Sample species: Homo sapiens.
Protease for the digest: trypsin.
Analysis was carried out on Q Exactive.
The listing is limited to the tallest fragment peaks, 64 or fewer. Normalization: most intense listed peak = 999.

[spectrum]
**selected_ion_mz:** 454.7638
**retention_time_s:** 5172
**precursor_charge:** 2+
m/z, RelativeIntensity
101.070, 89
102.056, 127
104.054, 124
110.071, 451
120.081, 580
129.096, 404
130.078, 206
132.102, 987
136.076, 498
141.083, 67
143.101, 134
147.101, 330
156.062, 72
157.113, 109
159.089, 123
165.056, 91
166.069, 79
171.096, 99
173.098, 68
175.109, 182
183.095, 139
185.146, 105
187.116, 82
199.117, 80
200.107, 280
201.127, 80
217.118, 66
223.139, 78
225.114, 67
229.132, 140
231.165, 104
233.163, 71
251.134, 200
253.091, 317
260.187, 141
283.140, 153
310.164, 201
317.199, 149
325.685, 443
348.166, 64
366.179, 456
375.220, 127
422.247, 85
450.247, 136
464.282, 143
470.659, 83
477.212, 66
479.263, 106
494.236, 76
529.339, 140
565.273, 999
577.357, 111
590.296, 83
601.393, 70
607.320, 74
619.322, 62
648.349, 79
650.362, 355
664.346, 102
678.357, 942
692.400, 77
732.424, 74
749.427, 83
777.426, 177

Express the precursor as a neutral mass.
The expression (m/z − 1.00728) × 2 evaluates to 907.513 Da.

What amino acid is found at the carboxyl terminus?
L/I, leucine or isoleucine.

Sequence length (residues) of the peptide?
The peptide has 8 residues.

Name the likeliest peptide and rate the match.
AQIHDLVL (0.95)

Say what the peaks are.
  565.273 b5
  132.102 y1
  678.357 b6
  366.179 int(IHD)
  110.071 immonium H
  650.362 a6
  777.426 b7
  283.140 b5 2+
  450.247 b4
  479.263 int(IHDL)
  101.070 immonium Q
  749.427 a7
  494.236 int(QIHD)

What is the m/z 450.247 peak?
Assignment for m/z 450.247: b4, i.e. the first 4 residues (AQIH), charge 1+.

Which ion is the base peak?
The peak at m/z 565.273 is the ion b5, which here means the first 5 residues (AQIHD), charge 1+.